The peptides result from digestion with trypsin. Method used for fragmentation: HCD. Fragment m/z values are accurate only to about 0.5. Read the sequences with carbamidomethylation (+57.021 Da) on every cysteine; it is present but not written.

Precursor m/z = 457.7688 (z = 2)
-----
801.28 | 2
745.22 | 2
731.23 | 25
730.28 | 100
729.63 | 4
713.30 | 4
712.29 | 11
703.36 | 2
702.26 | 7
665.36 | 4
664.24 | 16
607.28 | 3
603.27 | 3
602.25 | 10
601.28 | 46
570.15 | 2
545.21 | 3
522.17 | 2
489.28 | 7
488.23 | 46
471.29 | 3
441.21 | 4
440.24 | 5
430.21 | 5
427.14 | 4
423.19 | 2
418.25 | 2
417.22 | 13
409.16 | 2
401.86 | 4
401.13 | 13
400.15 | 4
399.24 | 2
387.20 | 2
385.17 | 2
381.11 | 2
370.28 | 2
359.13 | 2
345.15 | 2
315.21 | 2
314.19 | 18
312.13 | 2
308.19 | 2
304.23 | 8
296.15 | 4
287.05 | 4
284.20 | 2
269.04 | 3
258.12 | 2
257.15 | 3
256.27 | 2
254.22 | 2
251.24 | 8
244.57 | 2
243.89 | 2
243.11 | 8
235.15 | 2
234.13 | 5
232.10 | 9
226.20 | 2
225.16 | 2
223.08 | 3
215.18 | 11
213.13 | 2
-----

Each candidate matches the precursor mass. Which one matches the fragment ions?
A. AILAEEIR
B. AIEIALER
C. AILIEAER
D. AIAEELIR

B - AIEIALER. Matched ions (b and y): 2 for A, 8 for B, 2 for C and 4 for D.

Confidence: near certain
Peak identities: 304.23 = y2 | 417.22 = y3 | 488.23 = y4 | 601.28 = y5 | 730.28 = y6 | 314.19 = b3 | 427.14 = b4 | 287.05 = y2-NH3 | 400.15 = y3-NH3 | 471.29 = y4-NH3 | 296.15 = b3-H2O | 712.29 = y6-H2O or a7 | 418.25 = y3 iso1 | 489.28 = y4 iso1 | 602.25 = y5 iso1 | 731.23 = y6 iso1